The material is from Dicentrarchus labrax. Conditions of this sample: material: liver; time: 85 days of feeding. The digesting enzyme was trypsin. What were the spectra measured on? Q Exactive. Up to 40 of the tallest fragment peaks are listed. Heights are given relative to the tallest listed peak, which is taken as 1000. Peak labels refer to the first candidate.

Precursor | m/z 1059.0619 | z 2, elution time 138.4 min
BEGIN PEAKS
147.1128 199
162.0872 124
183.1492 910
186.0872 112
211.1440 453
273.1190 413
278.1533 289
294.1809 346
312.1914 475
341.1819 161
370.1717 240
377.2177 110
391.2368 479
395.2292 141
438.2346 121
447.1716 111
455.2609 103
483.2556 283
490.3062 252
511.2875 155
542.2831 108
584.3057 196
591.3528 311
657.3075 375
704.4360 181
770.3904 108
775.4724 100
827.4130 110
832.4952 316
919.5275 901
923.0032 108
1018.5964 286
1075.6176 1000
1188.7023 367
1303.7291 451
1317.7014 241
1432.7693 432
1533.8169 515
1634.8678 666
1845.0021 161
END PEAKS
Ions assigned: 147.11 -> y1 | 183.15 -> int. PI-CO | 186.09 -> int. GQ | 211.14 -> int. PI | 273.12 -> b3 | 278.15 -> y2 | 294.18 -> int. PIT-H2O | 312.19 -> int. PIT | 370.17 -> b4 | 391.24 -> y3 | 447.17 -> int. TTED | 455.26 -> a5 | 483.26 -> b5 | 490.31 -> y4 | 542.28 -> int. PITTE | 584.31 -> b6 | 591.35 -> y5 | 657.31 -> int. PITTED | 704.44 -> y6 | 775.47 -> y7 | 832.50 -> y8 | 919.53 -> y9 | 923.00 -> y18++ | 1018.60 -> y10 | 1075.62 -> y11 | 1188.70 -> y12 | 1303.73 -> y13 | 1432.77 -> y14 | 1533.82 -> y15 | 1634.87 -> y16 | 1845.00 -> y18
Putative IDs:
1) SGQPITTEDLGVSGALTVLMK, high
PTMs: none | Formula: C91H157N23O32S | Monoisotopic mass: 2116.1086 Da | Error: +0.3 ppm | Intensity explained: 90% | Bonds covered: 18 of 20 | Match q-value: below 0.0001 | Observed mass: 2116.109 Da | Order not fixed by the main ion series: S1-Q3